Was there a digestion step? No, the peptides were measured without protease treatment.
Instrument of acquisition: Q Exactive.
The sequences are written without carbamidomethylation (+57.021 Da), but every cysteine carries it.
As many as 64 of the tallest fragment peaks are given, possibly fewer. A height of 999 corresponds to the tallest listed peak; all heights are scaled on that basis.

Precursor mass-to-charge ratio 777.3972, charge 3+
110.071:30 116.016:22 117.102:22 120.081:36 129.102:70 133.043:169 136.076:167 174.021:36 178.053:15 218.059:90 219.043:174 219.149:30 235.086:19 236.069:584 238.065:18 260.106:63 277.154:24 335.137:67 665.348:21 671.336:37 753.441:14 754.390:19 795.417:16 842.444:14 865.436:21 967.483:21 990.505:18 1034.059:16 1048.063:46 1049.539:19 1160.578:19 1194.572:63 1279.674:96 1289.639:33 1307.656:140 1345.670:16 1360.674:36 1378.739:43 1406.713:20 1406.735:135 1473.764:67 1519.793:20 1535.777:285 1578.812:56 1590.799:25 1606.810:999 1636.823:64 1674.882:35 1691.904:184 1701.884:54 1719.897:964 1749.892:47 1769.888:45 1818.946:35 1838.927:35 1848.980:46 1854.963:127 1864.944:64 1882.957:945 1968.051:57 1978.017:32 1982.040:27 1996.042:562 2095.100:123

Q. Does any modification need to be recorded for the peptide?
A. None to report.

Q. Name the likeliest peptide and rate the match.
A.
  FVKQHLCGSHLVEALYLVCG: 99%

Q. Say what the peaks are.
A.
mz,ion
1606.810,b14
1719.897,b15
1882.957,b16
236.069,y2
1996.042,b17
1535.777,b13
1691.904,a15
133.043,imm. C(cam)
136.076,imm. Y
1307.656,b11
1406.735,b12
1854.963,a16
2095.100,b18
1279.674,a11
218.059,y2-H2O
335.137,y3
1864.944,b16-H2O
1194.572,b10
260.106,int(VC)
1968.051,a17
1578.812,a14
1701.884,b15-H2O
1048.063,b18²⁺
1378.739,a12
120.081,imm. F
1360.674,y12
1289.639,b11-H2O
1978.017,b17-H2O
219.149,a2
110.071,imm. H
277.154,int(LY)
753.441,b6

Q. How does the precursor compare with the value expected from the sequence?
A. With a calculated m/z of 777.3977, the error comes to -0.6 ppm.

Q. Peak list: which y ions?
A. y2, y3 and y12.

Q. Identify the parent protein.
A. Insulin-2 (Ins2, P01326, Mus musculus), residues 25 to 44.

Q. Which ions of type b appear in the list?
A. b6, b10, b11, b12, b13, b14, b15, b16, b17 and b18.